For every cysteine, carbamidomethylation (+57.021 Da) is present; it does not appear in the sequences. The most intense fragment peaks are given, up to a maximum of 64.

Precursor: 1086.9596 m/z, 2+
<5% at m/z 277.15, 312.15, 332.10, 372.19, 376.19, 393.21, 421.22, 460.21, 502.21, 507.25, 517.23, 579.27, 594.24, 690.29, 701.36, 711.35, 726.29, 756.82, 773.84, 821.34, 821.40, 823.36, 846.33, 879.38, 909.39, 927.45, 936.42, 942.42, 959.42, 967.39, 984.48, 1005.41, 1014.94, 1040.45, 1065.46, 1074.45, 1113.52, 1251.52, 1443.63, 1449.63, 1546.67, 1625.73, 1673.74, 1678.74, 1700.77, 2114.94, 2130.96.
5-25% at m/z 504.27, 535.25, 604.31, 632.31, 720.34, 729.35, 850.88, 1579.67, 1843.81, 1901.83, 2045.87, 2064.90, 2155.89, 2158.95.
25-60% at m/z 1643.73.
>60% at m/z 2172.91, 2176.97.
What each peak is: 1579.67 is y14 | 1678.74 is y15 | 594.24 is b5 | 846.33 is b7 | 2172.91 is precursor
Top hit: DDTYVHDGTVCGSGQVCFR (prob. 60%)
Neutral mass: 2171.905 Da

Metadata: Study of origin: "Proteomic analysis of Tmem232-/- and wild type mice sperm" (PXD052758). In terms of species, the sample is from Mus musculus. The enzyme used for digestion was trypsin. Measured on timsTOF Pro. Processing: isotope clusters collapsed and converted to charge 1; other peaks left as measured.